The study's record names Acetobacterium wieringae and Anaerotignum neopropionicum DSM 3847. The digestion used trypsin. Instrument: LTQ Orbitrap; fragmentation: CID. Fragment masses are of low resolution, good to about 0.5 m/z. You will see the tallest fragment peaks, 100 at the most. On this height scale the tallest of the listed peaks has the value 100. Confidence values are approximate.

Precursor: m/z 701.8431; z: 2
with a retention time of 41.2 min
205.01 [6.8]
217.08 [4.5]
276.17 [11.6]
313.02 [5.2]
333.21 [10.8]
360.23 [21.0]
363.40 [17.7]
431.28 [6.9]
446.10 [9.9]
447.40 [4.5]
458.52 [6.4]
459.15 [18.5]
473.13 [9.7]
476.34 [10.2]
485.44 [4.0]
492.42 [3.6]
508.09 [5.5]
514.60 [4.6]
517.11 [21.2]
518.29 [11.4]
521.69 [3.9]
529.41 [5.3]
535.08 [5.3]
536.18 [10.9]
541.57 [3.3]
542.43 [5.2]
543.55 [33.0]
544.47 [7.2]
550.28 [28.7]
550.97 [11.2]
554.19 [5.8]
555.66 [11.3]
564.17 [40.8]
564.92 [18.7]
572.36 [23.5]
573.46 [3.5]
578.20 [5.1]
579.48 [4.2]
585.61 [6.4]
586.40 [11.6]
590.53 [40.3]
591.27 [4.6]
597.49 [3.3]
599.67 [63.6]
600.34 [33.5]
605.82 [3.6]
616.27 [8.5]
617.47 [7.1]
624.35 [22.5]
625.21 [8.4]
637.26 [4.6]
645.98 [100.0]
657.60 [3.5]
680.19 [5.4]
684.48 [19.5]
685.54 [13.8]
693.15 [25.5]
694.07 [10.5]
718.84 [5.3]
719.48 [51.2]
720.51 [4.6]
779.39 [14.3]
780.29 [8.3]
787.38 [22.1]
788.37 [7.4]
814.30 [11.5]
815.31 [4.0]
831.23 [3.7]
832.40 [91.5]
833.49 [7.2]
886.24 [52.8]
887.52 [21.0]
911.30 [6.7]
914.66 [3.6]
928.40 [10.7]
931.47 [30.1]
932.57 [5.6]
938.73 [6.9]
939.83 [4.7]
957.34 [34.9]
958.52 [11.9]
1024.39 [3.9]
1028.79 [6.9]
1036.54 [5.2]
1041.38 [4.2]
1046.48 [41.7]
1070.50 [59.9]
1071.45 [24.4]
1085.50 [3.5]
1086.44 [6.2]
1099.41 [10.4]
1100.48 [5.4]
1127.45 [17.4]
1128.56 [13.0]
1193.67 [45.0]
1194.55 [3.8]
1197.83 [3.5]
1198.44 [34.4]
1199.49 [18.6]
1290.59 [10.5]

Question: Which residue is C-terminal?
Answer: Tryptophan, symbol W.

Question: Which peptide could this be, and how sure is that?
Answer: NSHDAVYVALGAW
Confidence in the match: 99%
Other candidates: none

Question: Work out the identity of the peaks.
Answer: 205.01 is y1 | 276.17 is y2 | 333.21 is y3 | 446.10 is y4 | 508.09 is b5-NH3 | 517.11 is y5 | 564.17 is b11^2+ | 599.67 is b12^2+ | 616.27 is y6 | 624.35 is b6 | 625.21 is b6 13C | 779.39 is y7 | 780.29 is y7 13C | 787.38 is b7 | 788.37 is b7 13C | 886.24 is b8 | 957.34 is b9 | 958.52 is b9 13C | 1070.50 is b10 | 1071.45 is b10 13C | 1127.45 is b11 | 1128.56 is b11 13C | 1198.44 is b12 | 1199.49 is b12 13C

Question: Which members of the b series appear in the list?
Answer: b6, b7, b8, b9, b10, b11 and b12.